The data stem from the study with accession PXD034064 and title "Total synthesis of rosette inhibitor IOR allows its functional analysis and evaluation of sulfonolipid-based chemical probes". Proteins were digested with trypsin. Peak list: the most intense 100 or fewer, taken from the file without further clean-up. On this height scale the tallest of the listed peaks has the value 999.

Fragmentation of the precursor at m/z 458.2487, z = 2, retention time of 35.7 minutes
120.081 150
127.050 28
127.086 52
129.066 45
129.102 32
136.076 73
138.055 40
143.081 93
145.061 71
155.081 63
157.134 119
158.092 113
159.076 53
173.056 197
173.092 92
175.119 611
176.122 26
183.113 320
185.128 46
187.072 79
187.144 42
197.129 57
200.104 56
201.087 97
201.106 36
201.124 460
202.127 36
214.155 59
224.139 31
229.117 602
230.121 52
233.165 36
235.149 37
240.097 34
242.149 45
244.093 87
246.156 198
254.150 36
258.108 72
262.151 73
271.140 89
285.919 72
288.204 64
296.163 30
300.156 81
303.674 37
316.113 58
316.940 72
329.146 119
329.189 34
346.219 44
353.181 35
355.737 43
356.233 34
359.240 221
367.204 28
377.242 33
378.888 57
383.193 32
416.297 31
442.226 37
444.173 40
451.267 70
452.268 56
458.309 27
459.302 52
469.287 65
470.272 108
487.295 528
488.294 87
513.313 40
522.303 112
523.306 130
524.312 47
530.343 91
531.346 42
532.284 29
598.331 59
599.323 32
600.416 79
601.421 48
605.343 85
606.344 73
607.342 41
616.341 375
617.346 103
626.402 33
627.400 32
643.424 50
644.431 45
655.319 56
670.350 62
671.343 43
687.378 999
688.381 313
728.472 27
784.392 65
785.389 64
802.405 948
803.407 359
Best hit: LDAEQIAR [99%]
Modified residues: none
Precursor error: +0.8 ppm
Matched intensity: 65%
From protein: RCR-type E3 ubiquitin transferase (PTSG_11546, F2TVK2)
Organism: Salpingoeca rosetta
Order taken from the database: none
Peaks accounted for:
ion	m/z
int. IA-CO	157.13
y1-NH3	158.09
int. DA-CO	159.08
int. AE-CO	173.09
y1	175.12
y1 isotope	176.12
int. IA	185.13
int. DA	187.07
int. AE	201.09
a2	201.12
a2 isotope	202.13
int. QI-CO	214.16
b2	229.12
b2 isotope	230.12
int. EQ-H2O	240.10
int. QI	242.15
y2	246.16
int. EQ	258.11
b3	300.16
int. DAE	316.11
int. AEQ	329.15
y3	359.24
int. AEQI	442.23
int. DAEQ	444.17
y4-H2O	469.29
y4-NH3	470.27
y4	487.30
y5-H2O	598.33
y5	616.34
y5 isotope	617.35
y6	687.38
y6 isotope	688.38
y7-H2O	784.39
y7-H2O isotope	785.39
y7	802.41
y7 isotope	803.41